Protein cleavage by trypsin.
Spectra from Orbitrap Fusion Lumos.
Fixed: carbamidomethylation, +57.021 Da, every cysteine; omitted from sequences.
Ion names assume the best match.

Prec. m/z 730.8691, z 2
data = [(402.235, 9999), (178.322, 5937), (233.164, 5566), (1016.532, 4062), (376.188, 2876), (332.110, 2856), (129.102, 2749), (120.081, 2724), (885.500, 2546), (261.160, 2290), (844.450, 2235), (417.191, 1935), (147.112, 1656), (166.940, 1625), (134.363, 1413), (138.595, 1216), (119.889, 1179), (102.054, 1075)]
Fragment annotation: 402.235 = y(4) | 1016.532 = y(10) | 332.110 = b(3) | 129.102 = y(1)-H2O | 885.500 = y(9) | 147.112 = y(1) | 102.054 = a(1)
Match: ESDIMGVLDVPASK
Match confidence: probable
Molecular formula: C62H105N15O23S
Theoretical neutral mass: 1459.7228 Da
Precursor error: +0.5 ppm
Intensity explained: 46%
Backbone bonds with an ion: 5 of 13
Precursor neutral mass: 1459.724 Da
Residues whose order the peaks leave open: E1-D3, G6-V10, P11-S13